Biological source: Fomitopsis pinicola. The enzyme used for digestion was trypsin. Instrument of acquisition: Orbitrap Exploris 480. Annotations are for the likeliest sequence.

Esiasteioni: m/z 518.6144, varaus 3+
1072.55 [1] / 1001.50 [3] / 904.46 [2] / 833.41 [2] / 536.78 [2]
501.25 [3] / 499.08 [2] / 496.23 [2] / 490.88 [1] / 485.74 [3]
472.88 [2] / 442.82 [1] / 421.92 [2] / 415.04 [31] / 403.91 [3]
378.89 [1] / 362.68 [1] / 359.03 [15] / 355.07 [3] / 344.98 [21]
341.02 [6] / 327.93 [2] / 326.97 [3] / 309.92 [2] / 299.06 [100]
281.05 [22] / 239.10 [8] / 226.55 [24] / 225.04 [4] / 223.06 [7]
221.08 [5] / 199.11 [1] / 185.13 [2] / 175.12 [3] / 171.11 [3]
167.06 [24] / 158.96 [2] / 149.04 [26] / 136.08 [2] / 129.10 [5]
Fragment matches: {"175.12": "y1", "833.41": "y7", "904.46": "y8", "1001.50": "y9", "501.25": "y9++", "1072.55": "y10", "536.78": "y10++", "199.11": "b2", "171.11": "a2"}
Candidate: TPLAVAPASEAQDKR
Confidence in the match: 90%
Formula: C66H112N20O23 | Calculated monoisotopic mass: 1552.8209 Da | Cleavages seen: 6 of 14 | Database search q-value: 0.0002 | Protein: Actin-like ATPase domain-containing protein (FOMPIDRAFT_1168206, S8DXH0) | Order not fixed by the main ion series: T1-P2, L3-V5, S9-K14